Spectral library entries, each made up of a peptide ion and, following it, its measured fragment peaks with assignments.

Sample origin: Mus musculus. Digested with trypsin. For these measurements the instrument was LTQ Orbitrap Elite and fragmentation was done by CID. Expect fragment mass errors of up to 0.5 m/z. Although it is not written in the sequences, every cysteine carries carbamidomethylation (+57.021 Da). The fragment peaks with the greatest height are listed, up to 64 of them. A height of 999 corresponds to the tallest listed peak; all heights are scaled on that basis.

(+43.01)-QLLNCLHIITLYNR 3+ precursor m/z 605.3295
285.27 / 83 b2
441.32 / 88
452.43 / 102
471.06 / 121
473.08 / 102
485.21 / 101
490.41 / 129
491.35 / 96
492.36 / 124
500.74 / 101
507.40 / 96
513.10 / 183
514.35 / 117
520.14 / 124
533.94 / 228
541.79 / 94
547.09 / 147
552.99 / 761
561.05 / 97
565.43 / 141 y4
569.56 / 182
570.32 / 329
571.94 / 84 y9++
575.03 / 227 b9++
576.42 / 200
577.35 / 235
578.54 / 114
581.76 / 80
584.02 / 153
585.15 / 305
586.34 / 182
587.48 / 519
588.58 / 176
589.42 / 89
591.29 / 425
592.79 / 404
593.90 / 259
594.69 / 123
595.36 / 85
596.34 / 208
598.43 / 162
616.62 / 111
664.46 / 158
666.46 / 295 y5
667.48 / 86 y5 isotope
669.68 / 107
672.96 / 154
682.18 / 98 b11++
684.59 / 156
699.70 / 117
701.68 / 96
702.57 / 80
706.71 / 83
709.12 / 862 y11++
711.34 / 109
714.92 / 134
715.56 / 143
765.66 / 800 y12++
779.49 / 580 y6
785.58 / 94
788.67 / 102
807.87 / 86
822.25 / 999 y13++
828.93 / 432
Certainty: highly likely